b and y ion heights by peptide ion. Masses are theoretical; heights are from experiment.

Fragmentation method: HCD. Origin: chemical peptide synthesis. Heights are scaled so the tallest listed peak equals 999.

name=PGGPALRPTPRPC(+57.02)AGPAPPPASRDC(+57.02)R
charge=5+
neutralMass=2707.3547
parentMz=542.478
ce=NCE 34
mz | relative abundance | label
---: | ---: | ---:
155.081 | 348 | b2
175.119 | 188 | y1
212.103 | 133 | b3
325.193 | 37 | b7(2+)
335.150 | 999 | y2
352.507 | 62 | y9(3+)
380.193 | 54 | b5
453.243 | 34 | b13(3+)
479.730 | 102 | y8(2+)
495.930 | 187 | b15(3+)
528.256 | 297 | y9(2+)
536.917 | 44 | y15(3+)
551.960 | 200 | b17(3+)
563.775 | 63 | y10(2+)
612.301 | 123 | y11(2+)
640.812 | 127 | y12(2+)
676.330 | 113 | y13(2+)
687.335 | 283 | y19(3+)
743.391 | 148 | b15(2+)
804.872 | 66 | y15(2+)
827.436 | 134 | b17(2+)
861.400 | 52 | y7
1126.542 | 53 | y10
$$$$

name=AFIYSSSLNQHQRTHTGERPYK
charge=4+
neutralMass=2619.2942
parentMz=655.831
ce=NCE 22
mz | relative abundance | label
---: | ---: | ---:
219.113 | 434 | b2
332.197 | 186 | b3
407.229 | 3 | y3
495.260 | 28 | b4
503.927 | 1 | y12(3+)
563.330 | 2 | y4
582.292 | 11 | b5
584.628 | 9 | y14(3+)
622.322 | 12 | y15(3+)
622.828 | 3 | y10(2+)
651.333 | 72 | y16(3+)
680.344 | 112 | y17(3+)
686.858 | 2 | y11(2+)
709.354 | 432 | y18(3+)
749.394 | 7 | y6
755.387 | 5 | y12(2+)
763.709 | 999 | y19(3+)
801.404 | 690 | y20(3+)
850.426 | 17 | y21(3+)
850.442 | 17 | y7
876.438 | 4 | y14(2+)
1020.012 | 2 | y17(2+)
1063.528 | 4 | y18(2+)
$$$$

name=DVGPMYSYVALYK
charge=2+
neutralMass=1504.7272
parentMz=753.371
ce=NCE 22
mz | relative abundance | label
---: | ---: | ---:
147.113 | 37 | y1
215.103 | 136 | b2
272.124 | 52 | b3
310.176 | 97 | y2
369.177 | 12 | b4
423.260 | 43 | y3
494.297 | 61 | y4
500.217 | 49 | b5
569.286 | 14 | y9(2+)
593.366 | 26 | y5
617.812 | 528 | y10(2+)
646.323 | 999 | y11(2+)
663.281 | 64 | b6
695.857 | 26 | y12(2+)
750.313 | 14 | b7
756.429 | 67 | y6
843.461 | 243 | y7
913.376 | 11 | b8
1006.524 | 199 | y8
1012.444 | 16 | b9
1083.482 | 16 | b10
1137.565 | 58 | y9
1196.566 | 27 | b11
1234.618 | 86 | y10
1291.639 | 206 | y11
1359.629 | 10 | b12
$$$$

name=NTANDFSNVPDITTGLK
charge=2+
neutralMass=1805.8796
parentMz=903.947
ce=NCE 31
mz | relative abundance | label
---: | ---: | ---:
147.113 | 55 | y1
216.098 | 297 | b2
287.135 | 67 | b3
317.218 | 80 | y3
418.266 | 138 | y4
516.205 | 60 | b5
519.314 | 202 | y5
632.398 | 139 | y6
663.273 | 19 | b6
747.425 | 39 | y7
844.477 | 999 | y8
943.546 | 208 | y9
963.417 | 30 | b9
1057.589 | 143 | y10
1144.621 | 283 | y11
1291.689 | 117 | y12
1406.716 | 68 | y13
$$$$

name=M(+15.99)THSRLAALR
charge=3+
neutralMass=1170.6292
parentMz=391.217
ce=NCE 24
mz | relative abundance | label
---: | ---: | ---:
175.119 | 122 | y1
249.090 | 43 | b2
288.203 | 14 | y2
315.145 | 28 | b5(2+)
350.235 | 58 | y6(2+)
359.240 | 95 | y3
371.687 | 32 | b6(2+)
393.751 | 506 | y7(2+)
407.205 | 14 | b7(2+)
430.277 | 73 | y4
442.724 | 13 | b8(2+)
462.280 | 999 | y8(2+)
499.266 | 24 | b9(2+)
512.804 | 372 | y9(2+)
543.361 | 30 | y5
884.441 | 14 | b8
$$$$

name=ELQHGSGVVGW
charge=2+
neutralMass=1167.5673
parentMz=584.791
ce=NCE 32
mz | relative abundance | label
---: | ---: | ---:
205.097 | 937 | y1
262.119 | 999 | y2
361.187 | 102 | y3
508.251 | 113 | b4
709.326 | 266 | b7
808.395 | 836 | b8
907.463 | 390 | b9
964.485 | 137 | b10
$$$$

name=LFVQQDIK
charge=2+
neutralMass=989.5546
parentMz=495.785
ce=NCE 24
mz | relative abundance | label
---: | ---: | ---:
147.113 | 98 | y1
260.197 | 153 | y2
261.160 | 660 | b2
316.174 | 9 | y5(2+)
360.228 | 72 | b3
365.708 | 115 | y6(2+)
375.224 | 30 | y3
439.243 | 128 | y7(2+)
488.287 | 23 | b4
503.282 | 103 | y4
631.341 | 320 | y5
730.409 | 999 | y6
844.456 | 11 | b7
877.478 | 208 | y7
$$$$

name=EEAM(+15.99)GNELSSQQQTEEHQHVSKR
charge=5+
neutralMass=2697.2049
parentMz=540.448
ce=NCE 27
mz | relative abundance | label
---: | ---: | ---:
175.119 | 66 | y1
259.092 | 25 | b2
390.246 | 44 | y3
417.546 | 26 | y10(3+)
446.249 | 85 | y7(2+)
460.232 | 22 | y11(3+)
477.165 | 36 | b4
489.314 | 26 | y4
502.918 | 43 | y12(3+)
510.770 | 93 | y8(2+)
545.605 | 181 | y13(3+)
574.615 | 350 | y14(3+)
575.292 | 264 | y9(2+)
603.626 | 999 | y15(3+)
625.815 | 416 | y10(2+)
641.321 | 223 | y16(3+)
648.229 | 65 | b6
684.335 | 19 | y17(3+)
689.845 | 251 | y11(2+)
753.874 | 329 | y12(2+)
777.272 | 306 | b7
817.903 | 127 | y13(2+)
861.419 | 64 | y14(2+)
904.935 | 68 | y15(2+)
$$$$

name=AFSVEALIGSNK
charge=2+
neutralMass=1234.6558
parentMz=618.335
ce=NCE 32
mz | relative abundance | label
---: | ---: | ---:
147.113 | 198 | y1
219.113 | 728 | b2
261.156 | 187 | y2
306.145 | 374 | b3
348.188 | 195 | y3
405.209 | 933 | y4
405.213 | 933 | b4
518.293 | 569 | y5
631.377 | 387 | y6
702.414 | 600 | y7
718.377 | 36 | b7
831.457 | 999 | y8
831.461 | 999 | b8
930.525 | 323 | y9
1017.557 | 980 | y10
$$$$

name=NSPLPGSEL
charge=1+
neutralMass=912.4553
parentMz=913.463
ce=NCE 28
mz | relative abundance | label
---: | ---: | ---:
202.082 | 16 | b2
299.135 | 44 | b3
348.177 | 10 | y3
412.219 | 46 | b4
502.251 | 999 | y5
566.293 | 8 | b6
615.335 | 19 | y6
653.325 | 24 | b7
712.388 | 177 | y7
782.368 | 35 | b8
799.420 | 20 | y8
$$$$

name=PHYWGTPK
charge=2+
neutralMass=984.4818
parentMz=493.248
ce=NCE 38
mz | relative abundance | label
---: | ---: | ---:
147.113 | 291 | y1
235.119 | 999 | b2
244.166 | 861 | y2
345.213 | 57 | y3
398.182 | 91 | b3
402.235 | 59 | y4
444.722 | 247 | y7(2+)
584.262 | 33 | b4
588.314 | 163 | y5
641.283 | 44 | b5
742.331 | 41 | b6
751.377 | 207 | y6
888.436 | 59 | y7
$$$$

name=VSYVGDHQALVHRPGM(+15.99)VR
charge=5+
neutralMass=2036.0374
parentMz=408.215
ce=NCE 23
mz | relative abundance | label
---: | ---: | ---:
175.119 | 13 | y1
187.108 | 46 | b2
290.157 | 18 | y7(3+)
350.171 | 11 | b3
434.732 | 54 | y7(2+)
472.926 | 59 | y12(3+)
484.266 | 52 | y8(2+)
511.269 | 30 | y13(3+)
530.276 | 630 | y14(3+)
540.808 | 17 | y9(2+)
563.298 | 999 | y15(3+)
576.327 | 47 | y10(2+)
617.653 | 44 | y16(3+)
640.356 | 44 | y11(2+)
794.910 | 12 | y14(2+)
$$$$

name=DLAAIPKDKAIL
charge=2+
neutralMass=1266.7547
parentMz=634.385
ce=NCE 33
mz | relative abundance | label
---: | ---: | ---:
132.102 | 71 | y1
229.118 | 597 | b2
245.186 | 158 | y2
300.155 | 656 | b3
371.193 | 999 | b4
392.750 | 139 | y7(2+)
444.318 | 54 | y4
449.292 | 34 | y8(2+)
476.777 | 10 | b9(2+)
484.277 | 165 | b5
484.811 | 43 | y9(2+)
512.295 | 128 | b10(2+)
520.329 | 130 | y10(2+)
559.345 | 55 | y5
568.837 | 48 | b11(2+)
576.871 | 30 | y11(2+)
687.440 | 27 | y6
784.493 | 879 | y7
824.451 | 15 | b8
897.577 | 130 | y8
952.546 | 32 | b9
968.614 | 74 | y9
1023.583 | 81 | b10
1039.651 | 80 | y10
1136.667 | 9 | b11
$$$$

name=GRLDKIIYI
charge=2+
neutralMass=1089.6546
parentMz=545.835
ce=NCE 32
mz | relative abundance | label
---: | ---: | ---:
132.102 | 179 | y1
214.130 | 50 | b2
285.672 | 20 | b5(2+)
295.165 | 999 | y2
327.214 | 19 | b3
342.214 | 297 | b6(2+)
398.756 | 293 | b7(2+)
408.249 | 24 | y3
442.241 | 375 | b4
480.287 | 177 | b8(2+)
570.336 | 636 | b5
683.420 | 851 | b6
796.504 | 965 | b7
959.567 | 98 | b8
$$$$